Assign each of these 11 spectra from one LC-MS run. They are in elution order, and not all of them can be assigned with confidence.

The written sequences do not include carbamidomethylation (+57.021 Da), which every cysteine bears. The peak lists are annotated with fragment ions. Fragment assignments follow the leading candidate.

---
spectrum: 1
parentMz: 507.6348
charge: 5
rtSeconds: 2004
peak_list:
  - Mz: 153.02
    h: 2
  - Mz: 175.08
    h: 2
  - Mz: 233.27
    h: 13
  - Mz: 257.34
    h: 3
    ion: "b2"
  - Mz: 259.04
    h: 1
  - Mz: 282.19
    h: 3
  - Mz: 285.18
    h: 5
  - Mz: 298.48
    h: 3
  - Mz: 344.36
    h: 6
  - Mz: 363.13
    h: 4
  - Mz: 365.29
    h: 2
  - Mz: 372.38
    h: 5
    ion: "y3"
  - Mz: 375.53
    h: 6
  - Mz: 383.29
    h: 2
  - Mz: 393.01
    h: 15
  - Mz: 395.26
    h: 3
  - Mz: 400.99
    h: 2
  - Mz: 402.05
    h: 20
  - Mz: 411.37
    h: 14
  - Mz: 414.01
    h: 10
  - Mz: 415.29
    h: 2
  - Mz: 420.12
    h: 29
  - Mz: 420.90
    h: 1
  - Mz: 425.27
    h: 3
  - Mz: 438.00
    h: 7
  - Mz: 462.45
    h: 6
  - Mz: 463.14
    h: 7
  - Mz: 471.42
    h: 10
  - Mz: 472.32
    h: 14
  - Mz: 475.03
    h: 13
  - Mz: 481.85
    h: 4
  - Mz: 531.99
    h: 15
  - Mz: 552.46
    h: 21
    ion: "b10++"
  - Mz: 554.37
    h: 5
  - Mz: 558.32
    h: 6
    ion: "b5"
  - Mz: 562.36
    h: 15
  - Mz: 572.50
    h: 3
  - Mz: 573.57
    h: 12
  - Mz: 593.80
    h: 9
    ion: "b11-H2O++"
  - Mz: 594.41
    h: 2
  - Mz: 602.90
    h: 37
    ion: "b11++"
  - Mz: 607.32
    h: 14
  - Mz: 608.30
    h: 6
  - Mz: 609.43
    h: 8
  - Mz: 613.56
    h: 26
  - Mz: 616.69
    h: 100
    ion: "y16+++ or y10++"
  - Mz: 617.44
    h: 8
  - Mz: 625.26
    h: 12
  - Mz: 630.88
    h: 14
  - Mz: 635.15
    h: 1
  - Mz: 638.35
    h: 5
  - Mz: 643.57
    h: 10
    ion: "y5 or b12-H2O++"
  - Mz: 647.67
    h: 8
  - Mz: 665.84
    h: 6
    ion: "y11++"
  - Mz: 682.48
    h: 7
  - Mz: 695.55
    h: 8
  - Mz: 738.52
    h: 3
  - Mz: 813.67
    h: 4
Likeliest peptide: QKSDVEEDGDTVSQEEDDRKPK (confidence 90%)
Intensity explained: 34%
Bond coverage: 5 of 21
Taxon: Bos taurus
Order not fixed by the main ion series: Q1-K2, S3-V5, E6-D10, V12-R19, K20-K22

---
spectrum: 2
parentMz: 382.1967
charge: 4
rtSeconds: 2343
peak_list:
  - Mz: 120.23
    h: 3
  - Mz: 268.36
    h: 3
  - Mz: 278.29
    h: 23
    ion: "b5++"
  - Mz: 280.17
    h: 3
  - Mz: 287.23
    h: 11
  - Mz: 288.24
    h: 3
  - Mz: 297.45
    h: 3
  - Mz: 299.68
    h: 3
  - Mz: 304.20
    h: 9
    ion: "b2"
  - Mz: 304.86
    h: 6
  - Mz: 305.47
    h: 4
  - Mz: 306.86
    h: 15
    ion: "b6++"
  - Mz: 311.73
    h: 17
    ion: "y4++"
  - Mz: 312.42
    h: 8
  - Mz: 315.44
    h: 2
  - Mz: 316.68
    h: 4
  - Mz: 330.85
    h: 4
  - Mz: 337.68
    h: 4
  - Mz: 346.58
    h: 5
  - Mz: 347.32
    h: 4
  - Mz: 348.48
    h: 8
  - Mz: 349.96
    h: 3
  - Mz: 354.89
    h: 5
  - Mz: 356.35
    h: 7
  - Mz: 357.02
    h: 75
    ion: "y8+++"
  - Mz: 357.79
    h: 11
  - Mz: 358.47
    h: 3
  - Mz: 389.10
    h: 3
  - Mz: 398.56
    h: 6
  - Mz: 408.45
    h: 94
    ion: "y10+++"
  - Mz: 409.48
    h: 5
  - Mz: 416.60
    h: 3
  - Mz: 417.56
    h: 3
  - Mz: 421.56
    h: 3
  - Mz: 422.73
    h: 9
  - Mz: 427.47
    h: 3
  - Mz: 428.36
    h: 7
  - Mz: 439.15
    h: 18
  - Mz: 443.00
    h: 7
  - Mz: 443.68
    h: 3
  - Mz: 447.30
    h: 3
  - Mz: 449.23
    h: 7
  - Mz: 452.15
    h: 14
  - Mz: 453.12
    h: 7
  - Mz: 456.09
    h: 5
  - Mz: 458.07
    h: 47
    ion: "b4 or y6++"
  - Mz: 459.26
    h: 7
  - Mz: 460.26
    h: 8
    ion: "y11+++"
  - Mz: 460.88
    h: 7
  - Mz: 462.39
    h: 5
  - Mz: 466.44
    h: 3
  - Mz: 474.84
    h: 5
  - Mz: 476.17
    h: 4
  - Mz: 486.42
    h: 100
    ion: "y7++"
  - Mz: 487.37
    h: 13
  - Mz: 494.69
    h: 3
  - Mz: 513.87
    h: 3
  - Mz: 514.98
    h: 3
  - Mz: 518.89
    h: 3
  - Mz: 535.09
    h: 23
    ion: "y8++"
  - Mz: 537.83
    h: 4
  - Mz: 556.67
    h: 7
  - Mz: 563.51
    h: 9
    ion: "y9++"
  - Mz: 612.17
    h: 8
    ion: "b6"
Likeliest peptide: FRPGPGYEQRYR (confidence 99%)
Intensity explained: 60%
Bond coverage: 7 of 11
Taxon: Bos taurus
Order not fixed by the main ion series: Y7-E8, Q9-R12

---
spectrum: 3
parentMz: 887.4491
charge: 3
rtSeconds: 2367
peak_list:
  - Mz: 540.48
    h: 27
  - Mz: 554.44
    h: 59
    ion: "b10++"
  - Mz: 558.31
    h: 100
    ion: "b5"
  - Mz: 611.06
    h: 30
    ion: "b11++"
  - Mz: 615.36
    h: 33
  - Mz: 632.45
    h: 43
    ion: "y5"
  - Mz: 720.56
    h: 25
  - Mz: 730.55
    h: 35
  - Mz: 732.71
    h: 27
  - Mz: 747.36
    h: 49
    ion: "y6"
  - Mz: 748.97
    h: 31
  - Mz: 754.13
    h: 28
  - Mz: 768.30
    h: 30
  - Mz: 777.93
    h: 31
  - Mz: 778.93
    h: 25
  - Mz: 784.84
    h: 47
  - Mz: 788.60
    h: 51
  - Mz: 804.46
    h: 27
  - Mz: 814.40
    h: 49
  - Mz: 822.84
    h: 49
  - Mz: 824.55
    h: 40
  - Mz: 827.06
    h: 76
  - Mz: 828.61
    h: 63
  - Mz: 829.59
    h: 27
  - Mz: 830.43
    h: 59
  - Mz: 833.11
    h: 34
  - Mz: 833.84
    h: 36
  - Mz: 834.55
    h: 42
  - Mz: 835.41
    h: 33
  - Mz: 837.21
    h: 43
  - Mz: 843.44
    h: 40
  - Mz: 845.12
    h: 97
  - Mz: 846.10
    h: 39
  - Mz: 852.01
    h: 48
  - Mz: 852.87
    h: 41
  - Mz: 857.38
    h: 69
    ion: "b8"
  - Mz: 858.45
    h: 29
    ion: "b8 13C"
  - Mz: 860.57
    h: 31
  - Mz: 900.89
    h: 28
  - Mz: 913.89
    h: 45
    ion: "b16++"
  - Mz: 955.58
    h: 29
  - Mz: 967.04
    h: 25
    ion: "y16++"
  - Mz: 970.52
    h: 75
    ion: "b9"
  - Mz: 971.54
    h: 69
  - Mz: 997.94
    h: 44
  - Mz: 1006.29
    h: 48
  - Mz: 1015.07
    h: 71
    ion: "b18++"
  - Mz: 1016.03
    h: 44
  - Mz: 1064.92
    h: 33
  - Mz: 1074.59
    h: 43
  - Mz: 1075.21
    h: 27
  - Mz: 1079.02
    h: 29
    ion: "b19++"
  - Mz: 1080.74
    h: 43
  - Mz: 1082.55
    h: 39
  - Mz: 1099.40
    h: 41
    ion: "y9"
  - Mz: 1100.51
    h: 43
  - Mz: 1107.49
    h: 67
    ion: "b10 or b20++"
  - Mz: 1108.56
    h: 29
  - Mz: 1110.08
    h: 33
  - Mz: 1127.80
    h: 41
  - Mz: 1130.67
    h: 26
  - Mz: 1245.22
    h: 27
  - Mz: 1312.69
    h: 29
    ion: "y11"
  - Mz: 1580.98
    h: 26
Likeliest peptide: RTANDAVELHIKNVQHSDQGHYK (confidence 99%)
Intensity explained: 28%
Bond coverage: 12 of 22
Taxon: Bos taurus
Order not fixed by the main ion series: R1-D5, A6-V7, N13-V14, Q15-H16, G20-K23

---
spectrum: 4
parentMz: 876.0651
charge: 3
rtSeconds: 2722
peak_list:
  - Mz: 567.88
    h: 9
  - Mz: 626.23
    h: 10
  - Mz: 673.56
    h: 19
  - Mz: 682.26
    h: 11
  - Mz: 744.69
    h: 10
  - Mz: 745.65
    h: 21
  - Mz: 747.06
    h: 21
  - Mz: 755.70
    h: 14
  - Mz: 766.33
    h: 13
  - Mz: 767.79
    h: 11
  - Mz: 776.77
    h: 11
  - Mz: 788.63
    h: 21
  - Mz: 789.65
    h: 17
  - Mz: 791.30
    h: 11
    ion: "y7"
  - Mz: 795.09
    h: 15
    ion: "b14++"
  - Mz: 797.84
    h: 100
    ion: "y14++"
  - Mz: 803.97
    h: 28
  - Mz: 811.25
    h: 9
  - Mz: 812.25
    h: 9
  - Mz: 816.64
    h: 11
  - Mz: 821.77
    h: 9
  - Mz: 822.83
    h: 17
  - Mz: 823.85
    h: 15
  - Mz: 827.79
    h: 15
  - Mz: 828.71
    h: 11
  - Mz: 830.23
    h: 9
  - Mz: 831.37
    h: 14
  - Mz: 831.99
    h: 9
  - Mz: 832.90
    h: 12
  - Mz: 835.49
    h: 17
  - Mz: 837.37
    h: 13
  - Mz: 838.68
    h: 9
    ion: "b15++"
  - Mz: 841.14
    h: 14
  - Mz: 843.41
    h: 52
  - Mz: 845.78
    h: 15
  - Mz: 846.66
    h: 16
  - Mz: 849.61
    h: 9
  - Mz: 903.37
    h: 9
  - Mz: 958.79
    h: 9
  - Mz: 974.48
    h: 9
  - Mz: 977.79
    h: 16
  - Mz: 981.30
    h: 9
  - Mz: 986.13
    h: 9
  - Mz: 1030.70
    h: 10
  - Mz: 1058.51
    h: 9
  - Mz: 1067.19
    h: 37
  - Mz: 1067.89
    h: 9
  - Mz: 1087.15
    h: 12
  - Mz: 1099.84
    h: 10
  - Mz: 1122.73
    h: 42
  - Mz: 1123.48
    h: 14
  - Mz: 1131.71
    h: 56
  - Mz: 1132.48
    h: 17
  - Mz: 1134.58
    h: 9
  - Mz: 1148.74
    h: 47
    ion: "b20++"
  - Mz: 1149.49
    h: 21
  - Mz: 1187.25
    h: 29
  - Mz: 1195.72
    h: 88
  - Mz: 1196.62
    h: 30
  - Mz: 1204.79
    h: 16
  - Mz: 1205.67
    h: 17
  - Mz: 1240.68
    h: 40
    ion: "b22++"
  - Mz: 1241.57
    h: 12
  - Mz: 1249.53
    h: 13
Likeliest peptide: EEKDTGEENARVETSCESPFLAK (confidence 90%)
Intensity explained: 18%
Bond coverage: 6 of 22
Taxon: Bos taurus
Order not fixed by the main ion series: E1-N9, A10-T14, E17-F20, L21-A22

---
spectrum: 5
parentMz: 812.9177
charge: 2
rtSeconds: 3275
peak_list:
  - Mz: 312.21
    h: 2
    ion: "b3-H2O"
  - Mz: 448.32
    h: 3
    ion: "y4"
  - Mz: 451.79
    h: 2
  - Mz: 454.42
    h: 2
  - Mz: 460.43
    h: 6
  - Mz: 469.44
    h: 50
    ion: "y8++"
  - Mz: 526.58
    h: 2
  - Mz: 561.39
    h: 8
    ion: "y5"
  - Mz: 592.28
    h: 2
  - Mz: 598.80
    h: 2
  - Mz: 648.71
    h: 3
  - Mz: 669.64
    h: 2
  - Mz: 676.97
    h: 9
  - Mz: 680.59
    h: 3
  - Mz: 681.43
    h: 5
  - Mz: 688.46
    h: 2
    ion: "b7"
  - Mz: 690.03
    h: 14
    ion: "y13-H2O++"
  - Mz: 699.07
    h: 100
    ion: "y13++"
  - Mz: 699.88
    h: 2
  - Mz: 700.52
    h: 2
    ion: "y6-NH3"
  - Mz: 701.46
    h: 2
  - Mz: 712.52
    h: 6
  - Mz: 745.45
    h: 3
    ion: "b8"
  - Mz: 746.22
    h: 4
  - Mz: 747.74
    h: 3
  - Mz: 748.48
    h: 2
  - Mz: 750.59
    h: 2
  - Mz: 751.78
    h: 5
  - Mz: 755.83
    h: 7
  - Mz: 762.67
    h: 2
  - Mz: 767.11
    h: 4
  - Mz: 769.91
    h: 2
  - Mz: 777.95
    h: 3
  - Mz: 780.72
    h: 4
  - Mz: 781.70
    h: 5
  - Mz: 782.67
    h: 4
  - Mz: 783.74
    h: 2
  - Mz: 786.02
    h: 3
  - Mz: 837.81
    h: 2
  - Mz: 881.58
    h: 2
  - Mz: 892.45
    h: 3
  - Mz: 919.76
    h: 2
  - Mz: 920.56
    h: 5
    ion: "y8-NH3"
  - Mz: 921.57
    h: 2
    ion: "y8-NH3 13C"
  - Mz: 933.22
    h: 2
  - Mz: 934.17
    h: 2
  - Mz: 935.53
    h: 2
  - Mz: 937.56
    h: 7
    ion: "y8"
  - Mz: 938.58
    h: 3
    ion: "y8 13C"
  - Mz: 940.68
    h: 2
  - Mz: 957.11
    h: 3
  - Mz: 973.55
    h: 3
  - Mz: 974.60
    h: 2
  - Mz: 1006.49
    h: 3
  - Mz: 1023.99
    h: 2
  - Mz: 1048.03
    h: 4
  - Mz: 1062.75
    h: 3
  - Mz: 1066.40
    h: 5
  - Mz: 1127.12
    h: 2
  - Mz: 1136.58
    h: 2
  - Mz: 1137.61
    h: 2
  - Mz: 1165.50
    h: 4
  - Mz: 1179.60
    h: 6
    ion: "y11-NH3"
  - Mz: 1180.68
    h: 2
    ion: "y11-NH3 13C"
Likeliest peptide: LDTVGSDGYRLSVSR (confidence 99%)
Intensity explained: 59%
Bond coverage: 5 of 14
Taxon: Bos taurus
Order not fixed by the main ion series: L1-D2, T3-D7, Y9-R10, S12-R15

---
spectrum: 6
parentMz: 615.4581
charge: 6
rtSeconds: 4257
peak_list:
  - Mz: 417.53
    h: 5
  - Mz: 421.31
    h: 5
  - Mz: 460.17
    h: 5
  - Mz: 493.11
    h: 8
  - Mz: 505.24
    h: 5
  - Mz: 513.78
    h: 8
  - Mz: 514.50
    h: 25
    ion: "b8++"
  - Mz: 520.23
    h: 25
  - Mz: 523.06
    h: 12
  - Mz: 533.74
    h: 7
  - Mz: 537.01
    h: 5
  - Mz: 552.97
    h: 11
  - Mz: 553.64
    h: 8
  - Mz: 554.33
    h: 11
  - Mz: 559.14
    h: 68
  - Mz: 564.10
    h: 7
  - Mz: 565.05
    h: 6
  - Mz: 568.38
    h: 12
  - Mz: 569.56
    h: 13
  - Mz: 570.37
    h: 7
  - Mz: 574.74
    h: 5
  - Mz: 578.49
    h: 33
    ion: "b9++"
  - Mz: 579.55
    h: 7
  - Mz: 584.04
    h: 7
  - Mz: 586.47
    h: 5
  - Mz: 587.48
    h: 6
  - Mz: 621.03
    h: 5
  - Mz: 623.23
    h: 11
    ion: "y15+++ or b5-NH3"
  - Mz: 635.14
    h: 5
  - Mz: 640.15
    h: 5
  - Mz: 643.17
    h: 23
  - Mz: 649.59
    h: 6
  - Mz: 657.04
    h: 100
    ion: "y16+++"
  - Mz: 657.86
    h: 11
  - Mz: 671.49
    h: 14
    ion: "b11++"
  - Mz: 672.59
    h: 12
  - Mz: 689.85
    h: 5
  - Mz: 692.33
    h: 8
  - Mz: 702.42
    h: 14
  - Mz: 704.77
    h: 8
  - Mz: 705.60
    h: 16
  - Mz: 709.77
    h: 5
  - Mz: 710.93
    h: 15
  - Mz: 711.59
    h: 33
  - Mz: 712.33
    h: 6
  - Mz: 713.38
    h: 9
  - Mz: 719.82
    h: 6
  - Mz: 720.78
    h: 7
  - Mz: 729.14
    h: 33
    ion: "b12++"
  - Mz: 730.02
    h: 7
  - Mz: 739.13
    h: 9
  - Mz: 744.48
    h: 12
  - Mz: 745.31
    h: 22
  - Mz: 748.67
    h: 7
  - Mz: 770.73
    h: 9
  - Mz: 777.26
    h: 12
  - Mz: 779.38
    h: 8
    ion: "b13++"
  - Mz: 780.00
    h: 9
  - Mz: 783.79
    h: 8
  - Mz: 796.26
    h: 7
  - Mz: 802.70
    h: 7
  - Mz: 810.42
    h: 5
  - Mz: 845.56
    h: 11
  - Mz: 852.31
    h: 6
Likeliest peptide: LRVDRNSWQEGDTYTCVVMHEALHNHYTQK (confidence 90%)
Intensity explained: 28%
Bond coverage: 6 of 29
Order not fixed by the main ion series: L1-W8, E10-G11, T15-K30

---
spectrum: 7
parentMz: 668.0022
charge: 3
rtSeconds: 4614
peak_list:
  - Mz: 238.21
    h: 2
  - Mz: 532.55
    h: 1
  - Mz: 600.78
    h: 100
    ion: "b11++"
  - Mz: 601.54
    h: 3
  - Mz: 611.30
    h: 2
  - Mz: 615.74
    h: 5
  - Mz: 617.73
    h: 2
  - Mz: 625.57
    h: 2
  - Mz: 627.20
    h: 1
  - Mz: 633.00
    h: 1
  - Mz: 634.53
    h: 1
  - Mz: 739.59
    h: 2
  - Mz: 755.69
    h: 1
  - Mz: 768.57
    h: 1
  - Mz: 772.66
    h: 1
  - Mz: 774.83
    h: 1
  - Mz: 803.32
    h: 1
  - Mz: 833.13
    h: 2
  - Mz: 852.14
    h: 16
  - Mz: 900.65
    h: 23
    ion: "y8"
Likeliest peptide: [+42.0106]-MRAAESGFPLPSRAQGER (confidence 60%)

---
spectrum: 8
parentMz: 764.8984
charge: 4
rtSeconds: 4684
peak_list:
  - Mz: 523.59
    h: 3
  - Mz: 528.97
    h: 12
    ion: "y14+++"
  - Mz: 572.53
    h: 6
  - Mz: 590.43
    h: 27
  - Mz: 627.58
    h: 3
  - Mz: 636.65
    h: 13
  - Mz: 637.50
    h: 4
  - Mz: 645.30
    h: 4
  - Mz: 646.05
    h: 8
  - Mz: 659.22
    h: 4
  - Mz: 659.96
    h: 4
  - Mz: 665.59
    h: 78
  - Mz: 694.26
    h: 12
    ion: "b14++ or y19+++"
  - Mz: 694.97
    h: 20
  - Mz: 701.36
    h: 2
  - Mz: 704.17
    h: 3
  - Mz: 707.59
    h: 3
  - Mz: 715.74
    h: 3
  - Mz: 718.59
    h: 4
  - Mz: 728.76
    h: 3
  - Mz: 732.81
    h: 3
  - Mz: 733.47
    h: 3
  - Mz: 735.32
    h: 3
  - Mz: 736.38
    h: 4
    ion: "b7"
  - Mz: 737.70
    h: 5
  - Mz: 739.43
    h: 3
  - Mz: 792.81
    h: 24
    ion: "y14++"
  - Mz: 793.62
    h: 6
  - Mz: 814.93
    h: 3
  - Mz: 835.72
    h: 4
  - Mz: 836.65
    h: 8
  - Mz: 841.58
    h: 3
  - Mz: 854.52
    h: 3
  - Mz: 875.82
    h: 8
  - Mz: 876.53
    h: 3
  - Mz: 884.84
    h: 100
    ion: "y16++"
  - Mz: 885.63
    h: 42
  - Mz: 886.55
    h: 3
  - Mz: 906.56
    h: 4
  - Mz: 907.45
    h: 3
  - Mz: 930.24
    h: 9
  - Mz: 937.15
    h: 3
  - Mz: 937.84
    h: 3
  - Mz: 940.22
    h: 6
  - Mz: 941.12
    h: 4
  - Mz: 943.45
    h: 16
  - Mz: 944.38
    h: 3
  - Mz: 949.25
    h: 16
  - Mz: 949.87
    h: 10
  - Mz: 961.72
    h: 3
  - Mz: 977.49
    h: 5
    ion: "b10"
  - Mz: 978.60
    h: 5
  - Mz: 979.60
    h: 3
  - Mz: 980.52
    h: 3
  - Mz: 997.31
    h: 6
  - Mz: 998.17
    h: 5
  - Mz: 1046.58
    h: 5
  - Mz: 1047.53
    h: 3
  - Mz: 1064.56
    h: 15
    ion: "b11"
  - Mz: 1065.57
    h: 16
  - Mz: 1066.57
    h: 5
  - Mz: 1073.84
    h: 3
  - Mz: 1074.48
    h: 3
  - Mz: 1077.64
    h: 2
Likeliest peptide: VLSDALHVAASPQPSPGPSLREGEPFELR (confidence 90%)
Intensity explained: 29%
Bond coverage: 5 of 28
Taxon: Bos taurus
Order not fixed by the main ion series: V1-H7, V8-A10, P12-Q13, P14-S15, P16-R29

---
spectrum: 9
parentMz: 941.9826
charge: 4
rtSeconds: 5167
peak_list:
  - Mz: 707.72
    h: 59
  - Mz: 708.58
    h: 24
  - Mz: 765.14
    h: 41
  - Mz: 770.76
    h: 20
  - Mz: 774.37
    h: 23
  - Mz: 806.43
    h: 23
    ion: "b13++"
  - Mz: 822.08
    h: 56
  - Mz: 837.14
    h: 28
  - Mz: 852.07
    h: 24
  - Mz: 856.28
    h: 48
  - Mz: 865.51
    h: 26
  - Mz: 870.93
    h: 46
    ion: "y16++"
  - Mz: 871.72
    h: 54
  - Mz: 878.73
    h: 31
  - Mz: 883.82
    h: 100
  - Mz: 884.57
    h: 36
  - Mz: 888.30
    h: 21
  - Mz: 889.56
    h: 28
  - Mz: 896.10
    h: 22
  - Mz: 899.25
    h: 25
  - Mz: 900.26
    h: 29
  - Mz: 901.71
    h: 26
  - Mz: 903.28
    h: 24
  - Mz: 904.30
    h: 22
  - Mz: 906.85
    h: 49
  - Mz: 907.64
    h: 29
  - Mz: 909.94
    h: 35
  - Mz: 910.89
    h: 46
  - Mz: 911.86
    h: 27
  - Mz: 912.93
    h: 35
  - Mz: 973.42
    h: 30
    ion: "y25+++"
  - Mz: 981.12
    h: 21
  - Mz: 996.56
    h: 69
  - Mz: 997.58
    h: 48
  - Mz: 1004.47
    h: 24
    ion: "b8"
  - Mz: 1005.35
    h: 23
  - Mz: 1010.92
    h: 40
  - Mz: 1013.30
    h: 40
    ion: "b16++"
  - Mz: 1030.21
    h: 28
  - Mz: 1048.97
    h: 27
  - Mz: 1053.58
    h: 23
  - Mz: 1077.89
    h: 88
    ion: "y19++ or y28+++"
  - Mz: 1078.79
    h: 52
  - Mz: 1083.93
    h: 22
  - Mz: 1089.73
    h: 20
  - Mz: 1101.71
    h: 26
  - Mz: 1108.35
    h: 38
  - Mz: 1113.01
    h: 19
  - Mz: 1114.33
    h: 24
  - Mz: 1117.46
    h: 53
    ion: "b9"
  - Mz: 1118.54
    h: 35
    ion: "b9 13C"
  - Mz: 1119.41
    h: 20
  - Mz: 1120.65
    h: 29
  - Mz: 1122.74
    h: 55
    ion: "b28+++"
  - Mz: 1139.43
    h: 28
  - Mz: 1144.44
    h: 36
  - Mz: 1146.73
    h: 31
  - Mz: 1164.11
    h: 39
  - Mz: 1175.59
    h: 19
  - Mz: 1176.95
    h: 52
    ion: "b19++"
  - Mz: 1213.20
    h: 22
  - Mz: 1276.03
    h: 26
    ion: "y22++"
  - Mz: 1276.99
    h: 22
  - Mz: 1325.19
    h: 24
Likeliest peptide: [+42.0106]-SM[+15.9949]EESIIRIPPYHYIHVLDQNSNVSRVEVGPK (confidence 99%)
Intensity explained: 21%
Bond coverage: 8 of 31
Taxon: Bos taurus
Order not fixed by the main ion series: S1-I7, P11-H13, Y14-H16, V17-D19, Q20-E28, V29-K32

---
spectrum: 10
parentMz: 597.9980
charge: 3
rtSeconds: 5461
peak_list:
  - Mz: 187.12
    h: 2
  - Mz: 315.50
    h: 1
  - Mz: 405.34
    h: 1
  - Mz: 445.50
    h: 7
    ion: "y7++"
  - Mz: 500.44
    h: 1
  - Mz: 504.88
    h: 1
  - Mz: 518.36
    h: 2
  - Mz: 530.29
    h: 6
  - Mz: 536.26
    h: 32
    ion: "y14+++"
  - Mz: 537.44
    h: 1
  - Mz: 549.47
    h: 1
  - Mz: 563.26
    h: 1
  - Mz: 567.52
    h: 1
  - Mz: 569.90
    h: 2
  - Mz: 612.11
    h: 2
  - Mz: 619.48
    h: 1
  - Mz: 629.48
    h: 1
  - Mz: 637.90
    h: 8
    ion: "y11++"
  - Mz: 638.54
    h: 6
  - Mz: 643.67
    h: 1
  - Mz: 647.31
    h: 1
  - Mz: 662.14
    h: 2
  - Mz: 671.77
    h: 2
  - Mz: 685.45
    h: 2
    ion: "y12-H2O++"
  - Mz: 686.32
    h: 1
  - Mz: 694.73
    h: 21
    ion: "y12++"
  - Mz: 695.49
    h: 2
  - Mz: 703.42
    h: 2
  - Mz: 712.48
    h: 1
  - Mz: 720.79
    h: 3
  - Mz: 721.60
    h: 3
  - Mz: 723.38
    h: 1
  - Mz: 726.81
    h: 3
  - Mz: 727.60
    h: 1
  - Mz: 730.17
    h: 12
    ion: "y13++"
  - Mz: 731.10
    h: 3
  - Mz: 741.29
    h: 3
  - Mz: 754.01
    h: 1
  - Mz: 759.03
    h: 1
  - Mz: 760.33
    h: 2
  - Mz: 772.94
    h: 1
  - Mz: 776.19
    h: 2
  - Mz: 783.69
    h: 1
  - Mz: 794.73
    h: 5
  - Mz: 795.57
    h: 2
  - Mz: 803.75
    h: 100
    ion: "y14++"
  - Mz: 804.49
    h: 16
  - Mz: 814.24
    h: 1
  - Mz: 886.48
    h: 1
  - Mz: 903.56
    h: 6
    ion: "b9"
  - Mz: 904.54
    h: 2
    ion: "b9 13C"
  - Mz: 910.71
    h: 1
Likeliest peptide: SVFALTNGIYPHKVVF (confidence 99%)
Intensity explained: 67%
Bond coverage: 5 of 15
Order not fixed by the main ion series: S1-V2, T6-I9, Y10-F16

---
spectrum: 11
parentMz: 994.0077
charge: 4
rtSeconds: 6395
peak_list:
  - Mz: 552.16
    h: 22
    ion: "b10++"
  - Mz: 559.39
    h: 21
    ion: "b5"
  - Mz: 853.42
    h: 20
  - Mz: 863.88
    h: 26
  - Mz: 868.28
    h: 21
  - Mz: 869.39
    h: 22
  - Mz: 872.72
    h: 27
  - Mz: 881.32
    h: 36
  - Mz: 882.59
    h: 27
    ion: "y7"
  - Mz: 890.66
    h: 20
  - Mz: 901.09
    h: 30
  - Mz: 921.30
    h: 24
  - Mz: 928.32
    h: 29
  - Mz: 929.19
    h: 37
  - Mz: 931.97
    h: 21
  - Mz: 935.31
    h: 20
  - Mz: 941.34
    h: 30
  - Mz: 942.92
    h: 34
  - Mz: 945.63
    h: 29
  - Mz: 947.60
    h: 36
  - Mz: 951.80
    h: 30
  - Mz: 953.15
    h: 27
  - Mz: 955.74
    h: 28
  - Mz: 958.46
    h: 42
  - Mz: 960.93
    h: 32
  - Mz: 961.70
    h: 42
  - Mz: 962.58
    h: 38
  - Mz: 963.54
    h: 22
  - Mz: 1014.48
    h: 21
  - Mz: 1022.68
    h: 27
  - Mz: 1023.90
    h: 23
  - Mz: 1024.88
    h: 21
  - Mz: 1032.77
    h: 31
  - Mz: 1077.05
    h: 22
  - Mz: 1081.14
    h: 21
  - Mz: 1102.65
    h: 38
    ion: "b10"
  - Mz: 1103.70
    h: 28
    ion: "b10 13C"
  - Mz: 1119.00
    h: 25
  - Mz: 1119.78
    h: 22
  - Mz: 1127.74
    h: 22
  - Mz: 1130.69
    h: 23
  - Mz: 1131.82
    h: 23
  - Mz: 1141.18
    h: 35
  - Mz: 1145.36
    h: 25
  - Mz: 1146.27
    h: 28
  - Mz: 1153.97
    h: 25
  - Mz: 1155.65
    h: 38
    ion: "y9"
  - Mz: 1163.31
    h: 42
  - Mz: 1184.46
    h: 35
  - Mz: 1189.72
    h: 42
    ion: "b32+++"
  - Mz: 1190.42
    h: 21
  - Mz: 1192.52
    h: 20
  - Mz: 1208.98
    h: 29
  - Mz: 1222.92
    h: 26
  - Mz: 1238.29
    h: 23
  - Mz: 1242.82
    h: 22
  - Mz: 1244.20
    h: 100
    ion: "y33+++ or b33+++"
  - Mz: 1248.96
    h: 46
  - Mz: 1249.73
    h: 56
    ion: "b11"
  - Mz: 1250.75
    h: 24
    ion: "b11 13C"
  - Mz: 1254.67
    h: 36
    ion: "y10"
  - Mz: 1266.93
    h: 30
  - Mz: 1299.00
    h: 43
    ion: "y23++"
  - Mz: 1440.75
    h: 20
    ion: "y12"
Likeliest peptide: RSDAEPSVFLFKPSDEQLKTGTVSVVCLVNDFYPK (confidence 90%)
Intensity explained: 26%
Bond coverage: 9 of 34
Taxon: Bos taurus
Order not fixed by the main ion series: R1-E5, P6-L10, P13-V23, S24-V25, C27-L28, V29-F32, Y33-K35

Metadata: The biological material was derived from Bos taurus. The sample: material: follicular fluid extracellular vesicles; setting: small antral follicles 3-6 mm; extract: SDS-PAGE 10 bands, in-gel trypsin digest. Proteolysis: trypsin. Mass spectrometer: LTQ Orbitrap Velos. Fragment masses are of low resolution, good to about 0.5 m/z.